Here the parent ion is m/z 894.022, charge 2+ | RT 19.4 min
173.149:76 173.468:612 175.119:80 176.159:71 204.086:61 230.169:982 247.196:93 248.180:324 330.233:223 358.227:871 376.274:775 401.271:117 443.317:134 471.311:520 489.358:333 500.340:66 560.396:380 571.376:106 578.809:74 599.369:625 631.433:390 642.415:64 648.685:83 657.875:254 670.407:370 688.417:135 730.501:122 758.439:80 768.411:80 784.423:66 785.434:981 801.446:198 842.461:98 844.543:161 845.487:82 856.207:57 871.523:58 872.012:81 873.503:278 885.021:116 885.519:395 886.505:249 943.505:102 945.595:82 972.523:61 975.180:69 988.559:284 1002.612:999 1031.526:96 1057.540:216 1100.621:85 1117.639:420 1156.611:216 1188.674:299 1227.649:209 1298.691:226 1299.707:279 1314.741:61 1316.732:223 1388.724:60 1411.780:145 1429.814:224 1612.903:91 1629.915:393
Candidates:
  (+229.16)-QIQAN(+0.98)GTNVAALK(+229.16) | 99%
Theoretical neutral mass: 1786.0354 Da | Matched intensity: 70% | Bond coverage: 12 of 12 | Organism: Chaetomium thermophilum | Order not fixed by the main ion series: none
Interpreted peaks:
| m/z | ion |
|---|---|
| 376.274 | y1 |
| 489.358 | y2 |
| 560.396 | y3 |
| 631.433 | y4 |
| 730.501 | y5 |
| 844.543 | y6 |
| 945.595 | y7 |
| 1002.612 | y8 |
| 1117.639 | y9 |
| 1188.674 | y10 |
| 1316.732 | y11 |
| 1429.814 | y12 |
| 358.227 | b1 |
| 471.311 | b2 |
| 599.369 | b3 |
| 670.407 | b4 |
| 785.434 | b5 |
| 842.461 | b6 |
| 943.505 | b7 |
| 1057.540 | b8 |
| 1156.611 | b9 |
| 1227.649 | b10 |
| 1298.691 | b11 |
| 1411.780 | b12 |
| 1100.621 | y9-NH3 |
| 1299.707 | y11-NH3 |
| 768.411 | b5-NH3 |
| 330.233 | a1 |
| 443.317 | a2 |
| 571.376 | a3 |
| 642.415 | a4 |
| 885.021 | p-H2O++ |
| 230.169 | cleaved tag |

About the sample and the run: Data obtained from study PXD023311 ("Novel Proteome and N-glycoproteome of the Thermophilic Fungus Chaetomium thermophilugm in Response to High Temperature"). Sample source (organism): Thermochaetoides thermophila. Experimental condition: strain: CGMCC 3.17990; material: mycelium; medium: CCM medium; time: 3 days growth; temperature: 30, 50 and 55 °C mixed in one TMT set; fraction: 6. The protease used was trypsin. For these measurements the instrument was Q Exactive Plus and fragmentation was done by HCD.